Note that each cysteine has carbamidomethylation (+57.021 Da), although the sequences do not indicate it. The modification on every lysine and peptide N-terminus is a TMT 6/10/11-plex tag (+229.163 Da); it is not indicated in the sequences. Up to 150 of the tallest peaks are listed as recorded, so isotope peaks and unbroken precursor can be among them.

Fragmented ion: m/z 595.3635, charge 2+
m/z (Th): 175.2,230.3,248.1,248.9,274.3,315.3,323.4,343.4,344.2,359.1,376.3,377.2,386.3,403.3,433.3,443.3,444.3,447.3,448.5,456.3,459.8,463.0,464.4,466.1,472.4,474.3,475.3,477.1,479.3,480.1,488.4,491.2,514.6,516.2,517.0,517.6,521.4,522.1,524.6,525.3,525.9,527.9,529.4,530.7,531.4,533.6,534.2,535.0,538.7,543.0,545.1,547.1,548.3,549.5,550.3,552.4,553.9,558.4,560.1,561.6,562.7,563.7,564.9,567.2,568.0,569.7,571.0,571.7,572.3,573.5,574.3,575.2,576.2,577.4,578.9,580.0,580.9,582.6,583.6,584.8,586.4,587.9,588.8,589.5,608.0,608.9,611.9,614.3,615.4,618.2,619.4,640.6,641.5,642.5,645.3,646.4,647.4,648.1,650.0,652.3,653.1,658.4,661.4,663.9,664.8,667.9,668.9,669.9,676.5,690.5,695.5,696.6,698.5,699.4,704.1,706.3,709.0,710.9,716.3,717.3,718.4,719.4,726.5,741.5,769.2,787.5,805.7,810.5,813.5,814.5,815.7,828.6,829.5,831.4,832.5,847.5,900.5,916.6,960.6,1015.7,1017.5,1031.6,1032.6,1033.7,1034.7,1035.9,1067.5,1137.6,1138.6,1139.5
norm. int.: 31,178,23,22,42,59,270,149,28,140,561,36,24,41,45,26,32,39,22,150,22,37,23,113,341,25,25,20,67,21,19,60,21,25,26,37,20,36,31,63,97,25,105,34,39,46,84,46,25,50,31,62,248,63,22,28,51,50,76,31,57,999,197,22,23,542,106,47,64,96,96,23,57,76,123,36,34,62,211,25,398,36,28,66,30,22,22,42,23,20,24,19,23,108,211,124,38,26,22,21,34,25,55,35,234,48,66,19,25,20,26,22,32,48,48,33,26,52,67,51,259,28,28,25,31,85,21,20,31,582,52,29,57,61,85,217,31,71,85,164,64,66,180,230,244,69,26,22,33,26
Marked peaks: a1 at 315.3, b1 at 343.4, y1 at 376.3, y1 iso1 at 377.2, b2 at 472.4, y2 at 491.2, b3 at 529.4, y3 at 548.3, precursor-H2O 2+ at 586.4, b4 at 642.5, y4 at 661.4, b5 at 699.4, y5 at 718.4, y5 iso1 at 719.4, b6 at 814.5, y6-H2O at 829.5, y6 at 847.5
Putative peptide: IEGIGDK [99%]
Mods: only the fixed ones
Calculated monoisotopic mass: 1188.7120 Da
Share of listed intensity explained: 27%
Backbone bonds with an ion: 6 of 6
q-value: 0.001
Protein: Trehalase (PAPYR_6111, A0ABQ8UFV5)
Location: 865-871
Species: Paratrimastix pyriformis
Neutral mass: 1188.712 Da

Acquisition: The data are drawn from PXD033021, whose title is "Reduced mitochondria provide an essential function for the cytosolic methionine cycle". The sample comes from Paratrimastix pyriformis. Recorded for this sample: material: cells; tmt channels: differential centrifugation subcellular fractions (LOPIT). Digest: trypsin. The instrument in this experiment was Orbitrap Fusion; ions were fragmented by CID. Low-resolution MS/MS; allow 0.5 m/z on fragment masses.